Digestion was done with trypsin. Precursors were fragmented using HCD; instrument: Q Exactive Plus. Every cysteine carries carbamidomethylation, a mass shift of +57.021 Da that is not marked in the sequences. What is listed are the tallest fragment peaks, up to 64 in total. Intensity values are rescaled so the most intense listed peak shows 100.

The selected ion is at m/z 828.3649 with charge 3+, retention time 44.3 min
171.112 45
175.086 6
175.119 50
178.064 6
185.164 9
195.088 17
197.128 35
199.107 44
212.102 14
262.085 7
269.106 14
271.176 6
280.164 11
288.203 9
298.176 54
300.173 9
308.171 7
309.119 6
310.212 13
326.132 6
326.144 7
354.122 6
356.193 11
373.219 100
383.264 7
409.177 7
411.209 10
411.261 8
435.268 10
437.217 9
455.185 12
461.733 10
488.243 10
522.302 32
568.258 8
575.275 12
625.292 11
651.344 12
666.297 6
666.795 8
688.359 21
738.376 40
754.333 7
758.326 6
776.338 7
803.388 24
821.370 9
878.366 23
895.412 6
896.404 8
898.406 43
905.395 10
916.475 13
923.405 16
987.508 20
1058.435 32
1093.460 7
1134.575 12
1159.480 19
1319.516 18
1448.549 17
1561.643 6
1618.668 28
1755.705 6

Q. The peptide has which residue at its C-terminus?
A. It is arginine (R).

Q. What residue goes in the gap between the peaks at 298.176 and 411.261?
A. Gap of 113.085 observed, consistent with residue mass 113.084 for leucine or isoleucine (L/I).

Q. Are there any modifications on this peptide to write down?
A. None to report.

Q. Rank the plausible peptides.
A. TPVIWMHGLECTCCSESFIR - 90%

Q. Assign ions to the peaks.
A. 175.12 -> y1 +R | 288.20 -> y2 +I | 435.27 -> y3 +F | 522.30 -> y4 +S | 651.34 -> y5 +E | 738.38 -> y6 +S | 898.41 -> y7 +C | 1058.44 -> y8 +C | 1159.48 -> y9 +T | 1319.52 -> y10 +C | 1448.55 -> y11 +E | 1561.64 -> y12 +L | 1618.67 -> y13 +G | 1755.71 -> y14 +H | 878.37 -> y14^2 | 1093.46 -> y17^2 +IWM | 199.11 -> b2 +TP | 298.18 -> b3 +V | 411.26 -> b4 +I | 461.73 -> b8^2 | 271.18 -> y2-17 | 280.16 -> b3-18 | 171.11 -> a2 | 383.26 -> a4 | 195.09 -> int(HG) | 197.13 -> int(PV) | 262.09 -> int(CT) | 269.11 -> int(MH) | 308.17 -> int(HGL) | 310.21 -> int(PVI) | 455.19 -> int(WMH)

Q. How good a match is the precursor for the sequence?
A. The calculated m/z is 828.3707, so the error is -7.0 ppm.

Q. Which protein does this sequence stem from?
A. Uptake hydrogenase small subunit (EHO51_17475, A0A3G8MA28, Methylocystis rosea), residues 52 to 71.